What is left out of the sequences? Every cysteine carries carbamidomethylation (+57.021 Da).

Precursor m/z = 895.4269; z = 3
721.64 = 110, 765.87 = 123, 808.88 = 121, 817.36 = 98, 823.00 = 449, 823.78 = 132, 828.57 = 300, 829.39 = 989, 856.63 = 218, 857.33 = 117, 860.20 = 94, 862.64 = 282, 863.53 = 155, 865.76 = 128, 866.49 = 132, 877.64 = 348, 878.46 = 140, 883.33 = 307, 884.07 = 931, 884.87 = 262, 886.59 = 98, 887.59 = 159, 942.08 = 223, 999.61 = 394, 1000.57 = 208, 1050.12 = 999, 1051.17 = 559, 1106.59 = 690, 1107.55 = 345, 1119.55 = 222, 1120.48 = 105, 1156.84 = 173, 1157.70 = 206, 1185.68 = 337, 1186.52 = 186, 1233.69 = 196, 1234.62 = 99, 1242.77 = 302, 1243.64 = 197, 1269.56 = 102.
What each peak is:
mz,ion
808.88,y15(2+)
877.64,y16(2+)
942.08,y17(2+)
999.61,y18(2+)
1050.12,y19(2+)
1106.59,y20(2+)
1185.68,y22(2+)
1242.77,y23(2+)
862.64,y24(3+)
1119.55,b20(2+)
1269.56,b24(2+)
Potential peptides:
* VTNGTLTDEHGMALYTFDRDATAGK (prob. 0.90)
PTMs: none
Elemental formula: C114H178N32O41S
Mass error: +1.5 ppm
Explained intensity: 36%
Bonds covered: 11 of 24
Protein: ATP-binding protein (DEE74_14155, A0A1C0XEU8)
Residues: 47-71

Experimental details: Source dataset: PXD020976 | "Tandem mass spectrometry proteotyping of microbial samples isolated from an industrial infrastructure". enzyme=trypsin. The experiment used LTQ Orbitrap as its mass spectrometer. MS2 resolution: low (0.5 m/z tolerance).